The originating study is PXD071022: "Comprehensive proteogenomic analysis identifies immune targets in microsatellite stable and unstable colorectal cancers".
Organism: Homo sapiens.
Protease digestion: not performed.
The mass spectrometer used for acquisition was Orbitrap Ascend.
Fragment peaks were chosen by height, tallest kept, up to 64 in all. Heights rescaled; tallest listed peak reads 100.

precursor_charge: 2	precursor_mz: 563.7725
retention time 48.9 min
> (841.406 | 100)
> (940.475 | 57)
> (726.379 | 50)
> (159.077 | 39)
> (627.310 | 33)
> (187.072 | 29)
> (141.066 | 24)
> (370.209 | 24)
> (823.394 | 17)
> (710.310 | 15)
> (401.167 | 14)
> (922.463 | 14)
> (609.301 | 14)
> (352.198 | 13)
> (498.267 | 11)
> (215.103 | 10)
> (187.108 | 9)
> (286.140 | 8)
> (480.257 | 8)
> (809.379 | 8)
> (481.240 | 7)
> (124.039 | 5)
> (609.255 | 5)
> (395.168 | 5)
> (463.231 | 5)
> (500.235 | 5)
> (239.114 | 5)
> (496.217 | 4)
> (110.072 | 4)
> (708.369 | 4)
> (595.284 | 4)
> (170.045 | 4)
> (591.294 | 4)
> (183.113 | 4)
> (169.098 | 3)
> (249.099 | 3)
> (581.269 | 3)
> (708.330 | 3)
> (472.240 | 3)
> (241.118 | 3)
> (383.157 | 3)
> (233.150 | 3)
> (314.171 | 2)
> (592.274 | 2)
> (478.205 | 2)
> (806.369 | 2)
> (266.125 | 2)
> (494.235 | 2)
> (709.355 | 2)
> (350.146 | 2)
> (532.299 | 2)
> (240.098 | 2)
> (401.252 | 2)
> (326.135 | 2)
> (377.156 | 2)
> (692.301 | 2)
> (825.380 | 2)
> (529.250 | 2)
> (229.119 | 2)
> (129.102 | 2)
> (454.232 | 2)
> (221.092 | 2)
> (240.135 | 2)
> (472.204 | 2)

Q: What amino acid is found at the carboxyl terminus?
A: Leucine or isoleucine (L/I)

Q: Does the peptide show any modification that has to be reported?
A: None.

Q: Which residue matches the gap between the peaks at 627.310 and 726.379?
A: A difference of 99.069 is observed; it matches valine (V), residue mass 99.068.

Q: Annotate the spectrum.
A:
  233.15 y(2)
  370.21 y(3)
  498.27 y(4)
  627.31 y(5)
  726.38 y(6)
  841.41 y(7)
  940.48 y(8)
  187.07 b(2)
  286.14 b(3)
  401.17 b(4)
  500.24 b(5)
  352.20 y(3)-H2O
  480.26 y(4)-H2O
  481.24 y(4)-NH3
  609.30 y(5)-H2O
  708.37 y(6)-H2O
  709.36 y(6)-NH3
  823.39 y(7)-H2O
  922.46 y(8)-H2O
  383.16 b(4)-H2O
  159.08 a(2)
  472.24 a(5)
  187.11 int(VD-CO)
  215.10 int(VD)
  229.12 int(EV)
  239.11 int(HT)
  266.13 int(QH)
  314.17 int(VDV)
  377.16 int(EQH-H2O)
  395.17 int(EQH)
  472.20 int(DVEQ)
  494.24 int(VEQH)
  496.22 int(EQHT)
  110.07 imm H

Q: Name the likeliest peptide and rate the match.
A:
1. GEVDVEQHTL, probability 99%

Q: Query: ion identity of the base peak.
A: The signal at m/z 841.406 is annotated y(7): the last 7 residues (DVEQHTL), charge 1+.

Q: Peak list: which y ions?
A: y2, y3, y4, y5, y6, y7 and y8.